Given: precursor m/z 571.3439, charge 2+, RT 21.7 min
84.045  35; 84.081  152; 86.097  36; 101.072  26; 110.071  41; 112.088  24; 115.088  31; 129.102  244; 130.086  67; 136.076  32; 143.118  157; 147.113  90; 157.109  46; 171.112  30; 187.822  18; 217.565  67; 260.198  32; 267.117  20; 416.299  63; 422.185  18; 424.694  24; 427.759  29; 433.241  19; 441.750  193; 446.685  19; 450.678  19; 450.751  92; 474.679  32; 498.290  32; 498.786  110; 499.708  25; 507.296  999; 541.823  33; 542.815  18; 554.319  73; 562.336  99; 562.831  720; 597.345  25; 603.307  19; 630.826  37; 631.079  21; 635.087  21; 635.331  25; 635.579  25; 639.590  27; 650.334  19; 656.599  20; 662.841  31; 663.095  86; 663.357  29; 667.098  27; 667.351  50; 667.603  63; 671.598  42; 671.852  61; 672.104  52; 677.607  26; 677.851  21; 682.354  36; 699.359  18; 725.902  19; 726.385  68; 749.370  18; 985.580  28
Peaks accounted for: {"imm E-H2O": 84.045, "imm K-NH3": 84.081, "imm L/I": 86.097, "imm Q": 101.072, "imm R-NH3": 112.088, "y_1-H2O": 129.102, "y_1-NH3": 130.086, "y_1": 147.113, "y_2": 260.198, "y_3": 416.299, "b_8-NH3++": 433.241, "b_8++": 441.750, "b_9++": 498.290, "precursor-H2O++": 562.336, "precursor-NH3++": 562.831, "b_6": 597.345, "b_7": 726.385, "y_9": 985.580}
Matches:
- RGQAALERLK	98%
Mods: none | Precursor error: +0.4 ppm | Matched intensity: 42% | Backbone bonds with an ion: 5 of 9 | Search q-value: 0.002 | Precursor neutral mass: 1140.673 Da | Residues the ladder does not order: G2-L6

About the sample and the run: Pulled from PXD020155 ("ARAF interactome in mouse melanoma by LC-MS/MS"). The biological material was derived from Mus musculus. Proteolytic enzyme: trypsin. Recorded with HCD fragmentation (instrument: Q Exactive HF-X).